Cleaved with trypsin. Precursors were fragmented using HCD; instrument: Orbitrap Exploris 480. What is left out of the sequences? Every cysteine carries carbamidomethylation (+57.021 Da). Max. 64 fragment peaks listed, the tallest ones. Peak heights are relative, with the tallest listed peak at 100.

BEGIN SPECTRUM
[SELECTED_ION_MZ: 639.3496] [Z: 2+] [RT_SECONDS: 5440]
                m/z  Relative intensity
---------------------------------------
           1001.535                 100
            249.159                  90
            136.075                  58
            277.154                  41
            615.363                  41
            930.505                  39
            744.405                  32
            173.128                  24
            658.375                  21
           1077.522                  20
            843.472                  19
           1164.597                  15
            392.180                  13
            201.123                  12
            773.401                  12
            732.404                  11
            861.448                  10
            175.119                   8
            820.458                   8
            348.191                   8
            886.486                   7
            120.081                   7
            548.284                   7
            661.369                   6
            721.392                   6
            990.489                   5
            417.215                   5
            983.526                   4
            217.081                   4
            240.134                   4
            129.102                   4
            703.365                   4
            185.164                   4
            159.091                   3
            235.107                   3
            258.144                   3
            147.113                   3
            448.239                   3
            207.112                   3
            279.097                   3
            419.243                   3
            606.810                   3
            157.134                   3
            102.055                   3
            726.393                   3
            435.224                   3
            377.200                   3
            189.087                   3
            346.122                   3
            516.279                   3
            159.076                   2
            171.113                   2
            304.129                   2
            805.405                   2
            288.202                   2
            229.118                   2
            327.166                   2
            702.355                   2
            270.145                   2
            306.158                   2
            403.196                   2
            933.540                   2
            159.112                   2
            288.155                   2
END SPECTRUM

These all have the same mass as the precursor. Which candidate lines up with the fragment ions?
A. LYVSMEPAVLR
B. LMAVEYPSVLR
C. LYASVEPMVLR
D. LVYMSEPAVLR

LYASVEPMVLR, labeled C.

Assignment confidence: near certain
Assigned peaks: 175.119 is y1; 288.202 is y2; 615.363 is y5; 744.405 is y6; 843.472 is y7; 930.505 is y8; 1001.535 is y9; 1164.597 is y10; 277.154 is b2; 348.191 is b3; 435.224 is b4; 990.489 is b9; 726.393 is y6-H2O; 983.526 is y9-H2O; 417.215 is b4-H2O; 516.279 is b5-H2O; 249.159 is a2; 159.076 is AS internal; 201.123 is VE-CO internal; 207.112 is YA-CO internal; 229.118 is VE internal; 235.107 is YA internal; 240.134 is ASV-H2O internal; 258.144 is ASV internal; 102.055 is E immonium; 136.075 is Y immonium